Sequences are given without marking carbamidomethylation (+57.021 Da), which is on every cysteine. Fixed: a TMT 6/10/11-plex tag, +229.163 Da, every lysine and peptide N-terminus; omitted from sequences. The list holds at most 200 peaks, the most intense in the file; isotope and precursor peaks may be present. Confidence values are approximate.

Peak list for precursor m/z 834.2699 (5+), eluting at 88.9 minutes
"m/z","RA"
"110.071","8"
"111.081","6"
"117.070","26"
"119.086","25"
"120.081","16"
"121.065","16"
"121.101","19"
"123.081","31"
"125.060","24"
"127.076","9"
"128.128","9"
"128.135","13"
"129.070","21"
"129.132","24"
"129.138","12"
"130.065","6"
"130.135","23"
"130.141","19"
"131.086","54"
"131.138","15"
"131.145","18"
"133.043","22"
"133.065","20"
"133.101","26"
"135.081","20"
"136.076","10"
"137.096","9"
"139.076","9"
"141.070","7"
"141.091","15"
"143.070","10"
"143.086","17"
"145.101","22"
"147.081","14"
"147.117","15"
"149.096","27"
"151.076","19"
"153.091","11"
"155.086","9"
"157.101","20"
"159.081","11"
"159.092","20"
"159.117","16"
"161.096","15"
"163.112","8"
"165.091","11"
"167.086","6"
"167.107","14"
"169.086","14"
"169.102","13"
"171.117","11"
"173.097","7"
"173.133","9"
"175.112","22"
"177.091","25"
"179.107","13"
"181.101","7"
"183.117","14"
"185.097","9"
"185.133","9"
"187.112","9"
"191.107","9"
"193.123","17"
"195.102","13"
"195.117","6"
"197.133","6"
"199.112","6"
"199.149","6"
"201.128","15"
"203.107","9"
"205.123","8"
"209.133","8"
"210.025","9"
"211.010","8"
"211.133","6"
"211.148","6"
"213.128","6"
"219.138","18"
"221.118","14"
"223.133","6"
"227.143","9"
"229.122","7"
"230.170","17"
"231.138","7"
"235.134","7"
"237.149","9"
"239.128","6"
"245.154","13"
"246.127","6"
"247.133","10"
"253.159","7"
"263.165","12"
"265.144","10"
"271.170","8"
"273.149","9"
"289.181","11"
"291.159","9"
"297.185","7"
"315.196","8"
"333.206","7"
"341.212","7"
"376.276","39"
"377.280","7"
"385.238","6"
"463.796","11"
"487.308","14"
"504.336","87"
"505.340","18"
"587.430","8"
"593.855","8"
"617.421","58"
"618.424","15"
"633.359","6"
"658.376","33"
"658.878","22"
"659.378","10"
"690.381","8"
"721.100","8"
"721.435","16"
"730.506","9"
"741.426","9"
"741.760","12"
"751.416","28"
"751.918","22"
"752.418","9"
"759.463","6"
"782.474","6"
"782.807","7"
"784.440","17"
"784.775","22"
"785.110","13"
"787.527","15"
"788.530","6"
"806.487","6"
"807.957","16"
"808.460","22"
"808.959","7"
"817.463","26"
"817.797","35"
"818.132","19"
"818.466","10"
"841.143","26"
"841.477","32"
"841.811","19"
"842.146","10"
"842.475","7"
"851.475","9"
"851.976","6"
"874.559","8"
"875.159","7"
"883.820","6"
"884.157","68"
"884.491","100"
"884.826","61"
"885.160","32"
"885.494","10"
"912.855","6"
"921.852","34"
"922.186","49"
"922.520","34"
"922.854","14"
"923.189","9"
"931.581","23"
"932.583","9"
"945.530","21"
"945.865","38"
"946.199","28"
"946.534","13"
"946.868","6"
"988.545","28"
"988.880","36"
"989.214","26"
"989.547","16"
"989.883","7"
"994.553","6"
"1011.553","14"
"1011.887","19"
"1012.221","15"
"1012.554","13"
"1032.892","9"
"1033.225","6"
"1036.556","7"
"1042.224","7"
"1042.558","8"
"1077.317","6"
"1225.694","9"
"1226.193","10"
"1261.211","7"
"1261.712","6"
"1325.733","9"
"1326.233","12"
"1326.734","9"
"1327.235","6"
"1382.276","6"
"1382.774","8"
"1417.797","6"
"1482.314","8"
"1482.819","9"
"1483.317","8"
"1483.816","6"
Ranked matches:
  KPNQPYEWISYKEVAELAECIGSGLIQK: almost certain, 99%
Mods: only the fixed ones
Chemical formula: C179[13C]16H308N40[15N]4O53S
Mass error: +5.6 ppm
Matched intensity: 56%
Backbone bonds with an ion: 22 of 27
From protein: Long-chain-fatty-acid--CoA ligase 1 (Acsl1, P41216)
Residues: 114-141
Organism: Mus musculus
What each peak is: 128.128 tag reporter, 128.135 tag reporter, 129.132 tag reporter, 129.138 tag reporter, 130.135 tag reporter, 130.141 tag reporter, 131.138 tag reporter, 131.145 tag reporter, 133.043 Imm-C(cam), 136.076 Imm-Y, 159.092 Imm-W, 230.170 cleaved tag, 376.276 y1, 377.280 y1 13C, 463.796 b4^2, 487.308 y2-NH3, 504.336 y2, 505.340 y2 13C, 587.430 b1, 593.855 b6^2, 617.421 y3, 618.424 y3 13C, 658.376 b7^2, 658.878 b7^2 13C, 659.378 b7^2 13C2, 730.506 y4, 741.426 b12^3, 741.760 b12^3 13C, 751.416 b8^2, 751.918 b8^2 13C, 752.418 b8^2 13C2, 784.440 b13^3, 784.775 b13^3 13C, 785.110 b13^3 13C2, 787.527 y5, 788.530 y5 13C, 807.957 b9^2, 808.460 b9^2 13C, 808.959 b9^2 13C2, 817.463 b14^3, 817.797 b14^3 13C, 818.132 b14^3 13C2, 818.466 b14^3 13C3, 841.143 b15^3, 841.477 b15^3 13C, 841.811 b15^3 13C2, 842.146 b15^3 13C3, 851.475 b10^2, 851.976 b10^2 13C, 874.559 y6, 884.157 b16^3, 884.491 b16^3 13C, 884.826 b16^3 13C2, 885.160 b16^3 13C3, 921.852 b17^3, 922.186 b17^3 13C, 922.520 b17^3 13C2, 922.854 b17^3 13C3, 931.581 y7, 932.583 y7 13C, 945.530 b18^3, 945.865 b18^3 13C, 946.199 b18^3 13C2, 946.534 b18^3 13C3, 988.545 b19^3, 988.880 b19^3 13C, 989.214 b19^3 13C2, 989.547 b19^3 13C3, 1225.694 b14^2, 1226.193 b14^2 13C, 1261.211 b15^2, 1261.712 b15^2 13C, 1325.733 b16^2, 1326.233 b16^2 13C, 1326.734 b16^2 13C2, 1327.235 b16^2 13C3, 1382.276 b17^2, 1382.774 b17^2 13C, 1417.797 b18^2, 1482.314 b19^2, 1482.819 b19^2 13C, 1483.317 b19^2 13C2, 1483.816 b19^2 13C3

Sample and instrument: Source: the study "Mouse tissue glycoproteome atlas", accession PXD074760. Sample source (organism): Mus musculus. Sample conditions: strain: C57BL/6N; material: small intestine; extract: glycopeptide enriched (ZIC-HILIC); sex: 5 male and 5 female mice plus pooled reference in one TMT set. Digestion was done with trypsin. The fragmentation method was HCD, and the measurements were made on Orbitrap Exploris 240.